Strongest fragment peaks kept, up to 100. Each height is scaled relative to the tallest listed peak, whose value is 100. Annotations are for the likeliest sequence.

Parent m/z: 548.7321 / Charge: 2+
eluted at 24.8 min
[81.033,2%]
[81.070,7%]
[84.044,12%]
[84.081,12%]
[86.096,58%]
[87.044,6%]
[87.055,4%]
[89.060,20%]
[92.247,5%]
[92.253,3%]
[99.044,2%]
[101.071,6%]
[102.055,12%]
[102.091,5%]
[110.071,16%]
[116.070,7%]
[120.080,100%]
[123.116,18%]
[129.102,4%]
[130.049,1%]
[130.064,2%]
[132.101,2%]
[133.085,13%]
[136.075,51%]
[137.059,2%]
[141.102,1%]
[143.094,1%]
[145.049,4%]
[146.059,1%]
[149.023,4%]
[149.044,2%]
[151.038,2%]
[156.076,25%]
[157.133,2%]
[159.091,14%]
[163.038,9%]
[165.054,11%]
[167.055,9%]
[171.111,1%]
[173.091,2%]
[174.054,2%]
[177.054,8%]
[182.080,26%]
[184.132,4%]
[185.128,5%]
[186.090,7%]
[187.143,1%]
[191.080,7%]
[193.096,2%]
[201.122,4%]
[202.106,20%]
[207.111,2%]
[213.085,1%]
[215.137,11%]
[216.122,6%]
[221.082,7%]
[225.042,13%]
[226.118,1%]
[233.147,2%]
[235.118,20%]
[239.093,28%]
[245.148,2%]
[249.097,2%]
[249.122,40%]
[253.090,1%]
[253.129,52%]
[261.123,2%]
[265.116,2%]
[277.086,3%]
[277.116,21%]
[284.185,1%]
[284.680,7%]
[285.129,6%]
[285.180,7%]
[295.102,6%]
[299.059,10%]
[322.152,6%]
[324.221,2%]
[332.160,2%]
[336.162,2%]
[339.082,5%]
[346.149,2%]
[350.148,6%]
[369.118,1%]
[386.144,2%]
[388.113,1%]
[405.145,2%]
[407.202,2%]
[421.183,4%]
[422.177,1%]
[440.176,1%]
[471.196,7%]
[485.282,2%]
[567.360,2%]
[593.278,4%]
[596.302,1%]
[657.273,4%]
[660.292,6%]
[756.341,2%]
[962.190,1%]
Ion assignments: 84.04 = immonium E-H2O; 102.06 = immonium E; 110.07 = immonium H; 120.08 = immonium F; 136.08 = immonium Y; 156.08 = y1; 159.09 = immonium W; 235.12 = y2-H2O; 249.12 = a2; 253.13 = y2; 277.12 = b2; 336.16 = y3-CH4SO; 407.20 = y4-CH4SO; 421.18 = internal YWA; 440.18 = b3; 471.20 = y4; 593.28 = y5-CH4SO; 657.27 = y5; 756.34 = y6-CH4SO
Top hit: FEYWAM(ox)PH - good
Modifications: oxidation on M6
Formula: C53H65N11O13S
Calculated mass: 1095.4484 Da
Intensity explained: 45%
Cleavages seen: 5 of 7
Precursor neutral mass: 1095.450 Da

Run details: The protein sample was treated with trypsin for digestion. Fragmentation mode: HCD.